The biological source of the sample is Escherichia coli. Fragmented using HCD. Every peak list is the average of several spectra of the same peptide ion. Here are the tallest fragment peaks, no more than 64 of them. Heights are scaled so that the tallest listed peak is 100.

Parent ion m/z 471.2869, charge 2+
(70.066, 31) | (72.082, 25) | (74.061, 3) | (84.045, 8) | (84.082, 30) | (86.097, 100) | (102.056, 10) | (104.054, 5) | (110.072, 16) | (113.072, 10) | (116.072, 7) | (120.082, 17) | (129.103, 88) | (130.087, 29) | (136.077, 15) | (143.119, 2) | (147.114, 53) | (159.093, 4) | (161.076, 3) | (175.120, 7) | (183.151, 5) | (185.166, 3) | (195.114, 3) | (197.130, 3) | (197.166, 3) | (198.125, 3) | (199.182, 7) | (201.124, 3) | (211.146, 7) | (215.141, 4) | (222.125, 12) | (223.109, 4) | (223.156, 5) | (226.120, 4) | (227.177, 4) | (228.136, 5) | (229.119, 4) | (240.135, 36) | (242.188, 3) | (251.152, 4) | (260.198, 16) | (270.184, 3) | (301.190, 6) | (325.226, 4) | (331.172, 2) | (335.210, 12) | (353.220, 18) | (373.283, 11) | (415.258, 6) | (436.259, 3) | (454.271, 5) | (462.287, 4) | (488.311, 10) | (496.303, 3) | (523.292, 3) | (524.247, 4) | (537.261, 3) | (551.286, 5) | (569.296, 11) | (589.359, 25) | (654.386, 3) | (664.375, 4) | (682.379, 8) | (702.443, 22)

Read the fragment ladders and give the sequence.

The precursor at m/z 471.2869, charge 2+, has a neutral mass of 940.559 Da.

y series | from C-terminus | start H2O + H+ (19.018):
y1 147.114: +128.096 = K
y2 260.198: +113.084 = L/I
y3 373.283: +113.085 = L/I
y4 488.311: +115.028 = D
y5 589.359: +101.048 = T
y6 702.443: +113.084 = L/I
Spacing between the final y ion and MH+: 239.12 = residues left unassigned

The b-ion series, read from the N-terminus, with a start of 1.007 (one proton):
b? 240.135: +239.128 = residues left unassigned
b? 353.220: +113.085 = L/I
b? 454.271: +101.051 = T
b? 569.296: +115.025 = D
b? 682.379: +113.083 = L/I
From the end of the b ladder to the whole peptide (MH+, less water): 241.18 = tentatively K + L/I, order unknown

The steps fix [239.128]LTDLLK, where a mass stands for residues that they leave open. L is written for L/I.

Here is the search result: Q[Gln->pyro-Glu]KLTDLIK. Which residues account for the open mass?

239.128: Q[Gln->pyro-Glu]K, 239.127 by calculation
The whole peptide comes to 940.559 Da, against 940.559 measured.

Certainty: 0.99
Peak assignments:
  74.061 T immonium
  84.045 a1
  84.082 K-NH3 immonium
  86.097 L/I immonium
  129.103 y1-H2O
  130.087 y1-NH3
  147.114 y1
  197.130 int LT-H2O
  199.182 int LI-CO
  201.124 int DL-CO
  215.141 int LT
  222.125 b2-H2O
  223.109 b2-NH3
  227.177 int LI
  229.119 int DL
  240.135 b2
  242.188 y2-H2O
  260.198 y2
  325.226 a3
  335.210 b3-H2O
  353.220 b3
  373.283 y3
  436.259 b4-H2O
  454.271 b4
  462.287 prec-H2O^2+
  488.311 y4
  551.286 b5-H2O
  569.296 b5
  589.359 y5
  654.386 a6
  664.375 b6-H2O
  682.379 b6
  702.443 y6